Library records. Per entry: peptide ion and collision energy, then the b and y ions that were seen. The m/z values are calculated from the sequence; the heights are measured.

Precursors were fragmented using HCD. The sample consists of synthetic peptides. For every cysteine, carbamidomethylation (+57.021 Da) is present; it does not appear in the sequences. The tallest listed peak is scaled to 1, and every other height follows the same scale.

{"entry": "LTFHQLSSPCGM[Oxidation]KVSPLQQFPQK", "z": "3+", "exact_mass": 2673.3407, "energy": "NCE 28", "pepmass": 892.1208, "msms": {"147.113": [0.16, "y1"], "372.224": [1.00, "y3"], "499.266": [0.25, "b4"], "519.293": [0.14, "y4"], "627.325": [0.39, "b5"], "740.409": [0.48, "b6"], "801.892": [0.45, "b14 2+"], "827.441": [0.27, "b7"], "845.408": [0.40, "b15 2+"], "880.945": [0.18, "y15 2+"], "914.473": [0.22, "b8"], "924.461": [0.18, "y16 2+"], "967.977": [0.56, "y17 2+"], "985.547": [0.35, "y8"], "1024.519": [0.67, "y18 2+"], "1072.579": [0.71, "y9"], "1078.535": [0.26, "b19 2+"], "1088.548": [0.23, "y19 2+"], "1157.078": [0.18, "y20 2+"], "1171.647": [0.27, "y10"]}}

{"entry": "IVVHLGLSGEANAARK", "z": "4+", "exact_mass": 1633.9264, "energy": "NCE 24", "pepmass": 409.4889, "msms": {"147.113": [0.02, "y1"], "213.160": [0.11, "b2"], "223.148": [0.02, "y4 2+"], "225.147": [0.01, "b4 2+"], "280.169": [0.04, "y5 2+"], "281.689": [0.01, "b5 2+"], "301.826": [0.02, "y9 3+"], "303.214": [0.01, "y2"], "310.200": [0.02, "b6 2+"], "315.688": [0.09, "y6 2+"], "339.521": [0.01, "y10 3+"], "366.742": [0.01, "b7 2+"], "374.251": [0.07, "y3"], "380.209": [0.02, "y7 2+"], "396.223": [0.01, "y12 3+"], "408.720": [0.09, "y8 2+"], "438.769": [0.01, "b9 2+"], "441.909": [0.48, "y13 3+"], "445.288": [0.10, "y4"], "449.287": [0.08, "b4"], "452.236": [0.21, "y9 2+"], "474.932": [1.00, "y14 3+"], "496.948": [0.01, "b15 3+"], "503.290": [0.04, "b10 2+"], "507.955": [0.93, "y15 3+"], "537.289": [0.29, "y11 2+"], "538.809": [0.01, "b11 2+"], "559.331": [0.12, "y5"], "562.371": [0.01, "b5"], "593.831": [0.35, "y12 2+"], "619.393": [0.06, "b6"], "630.368": [0.07, "y6"], "662.360": [0.15, "y13 2+"], "711.894": [0.01, "y14 2+"], "732.477": [0.02, "b7"], "759.411": [0.01, "y7"], "816.432": [0.01, "y8"], "819.509": [0.01, "b8"], "876.530": [0.01, "b9"], "903.464": [0.02, "y9"], "1005.573": [0.01, "b10"], "1073.570": [0.01, "y11"], "1076.610": [0.01, "b11"]}}

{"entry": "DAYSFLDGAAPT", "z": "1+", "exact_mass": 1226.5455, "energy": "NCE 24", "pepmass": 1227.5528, "msms": {"187.071": [0.01, "b2"], "217.118": [0.10, "y2"], "288.155": [0.03, "y3"], "350.135": [0.03, "b3"], "359.193": [0.01, "y4"], "416.214": [0.01, "y5"], "437.167": [0.04, "b4"], "531.241": [0.05, "y6"], "584.235": [0.08, "b5"], "644.325": [0.10, "y7"], "697.319": [0.20, "b6"], "812.346": [0.15, "b7"], "869.368": [0.13, "b8"], "878.425": [0.03, "y9"], "940.405": [0.77, "b9"], "1011.442": [1.00, "b10"], "1041.489": [0.01, "y10"], "1108.495": [0.01, "b11"]}}

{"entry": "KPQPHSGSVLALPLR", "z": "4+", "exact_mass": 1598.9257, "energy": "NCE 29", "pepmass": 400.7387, "msms": {"175.119": [0.23, "y1"], "193.132": [0.18, "y3 2+"], "226.155": [0.01, "b2"], "249.674": [0.01, "y4 2+"], "288.203": [0.10, "y2"], "294.666": [0.01, "b5 2+"], "338.182": [0.01, "b6 2+"], "354.214": [0.02, "b3"], "366.693": [0.05, "b7 2+"], "385.256": [1.00, "y3"], "410.209": [0.32, "b8 2+"], "459.743": [0.37, "b9 2+"], "498.340": [0.11, "y4"], "516.285": [0.24, "b10 2+"], "551.804": [0.11, "b11 2+"], "569.377": [0.16, "y5"], "588.325": [0.01, "b5"], "819.411": [0.07, "b8"], "918.479": [0.10, "b9"], "1031.563": [0.01, "b10"]}}

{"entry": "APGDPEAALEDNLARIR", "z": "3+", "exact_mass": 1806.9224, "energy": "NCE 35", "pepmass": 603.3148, "msms": {"169.097": [0.09, "b2"], "175.119": [0.28, "y1"], "226.119": [0.04, "b3"], "288.203": [0.02, "y2"], "341.146": [0.11, "b4"], "371.738": [0.11, "y6 2+"], "429.251": [0.03, "y7 2+"], "493.773": [0.02, "y8 2+"], "550.315": [0.04, "y9 2+"], "585.833": [0.08, "y10 2+"], "621.352": [0.17, "y11 2+"], "685.873": [0.08, "y12 2+"], "734.399": [1.00, "y13 2+"], "742.468": [0.06, "y6"], "791.913": [0.07, "y14 2+"], "820.424": [0.26, "y15 2+"], "857.495": [0.02, "y7"], "868.950": [0.03, "y16 2+"]}}

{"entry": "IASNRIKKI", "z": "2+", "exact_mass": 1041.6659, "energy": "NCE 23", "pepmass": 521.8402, "msms": {"185.128": [0.07, "b2"], "260.197": [0.30, "y2"], "429.780": [0.10, "y7 2+"], "456.293": [1.00, "b8 2+"], "465.298": [0.38, "y8 2+"], "783.484": [0.39, "b7"], "858.552": [0.15, "y7"]}}